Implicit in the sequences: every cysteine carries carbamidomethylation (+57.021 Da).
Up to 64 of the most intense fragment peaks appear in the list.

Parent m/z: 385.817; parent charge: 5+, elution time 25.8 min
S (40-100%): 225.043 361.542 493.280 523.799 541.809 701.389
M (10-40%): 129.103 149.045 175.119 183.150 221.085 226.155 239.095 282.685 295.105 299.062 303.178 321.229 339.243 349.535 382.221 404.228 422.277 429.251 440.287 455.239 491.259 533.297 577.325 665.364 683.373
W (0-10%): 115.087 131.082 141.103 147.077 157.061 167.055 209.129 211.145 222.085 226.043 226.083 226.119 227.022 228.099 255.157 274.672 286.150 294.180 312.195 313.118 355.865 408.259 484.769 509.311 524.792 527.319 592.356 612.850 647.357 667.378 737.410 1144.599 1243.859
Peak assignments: y1 175.119, y2 303.178, y3 404.228, y4 491.259, y7 2+ 429.251, y8 2+ 493.280, y9 2+ 541.809, y9 3+ 361.542, y10 2+ 577.325, b2 226.155, b3 339.243, b4 440.287, b5 527.319, b7 701.389, b12 2+ 612.850, y2-NH3 286.150, y8-NH3 2+ 484.769, y9-NH3 2+ 533.297, y12-H2O 2+ 647.357, b2-NH3 209.129, b3-H2O 321.229, b4-H2O 422.277, b5-H2O 509.311, b5-H2O 2+ 255.157, b7-H2O 683.373, precursor-H2O 5+ 382.221, int. PL-CO 183.150, int. PL 211.145, int. PQ 226.119, int. PLT-H2O 294.180, int. PLT 312.195, int. PQRPI 592.356
First choice: KPLTSSSAAPQRPISTQR [near certain, 99%]
PTMs: none | Bonds covered: 14 of 17 | Observed mass: 1924.049 Da | Stretches of unproven order: K1-P2, P13-I14

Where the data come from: The sample was taken from Homo sapiens. The enzyme used for digestion was trypsin. Fragmentation: HCD.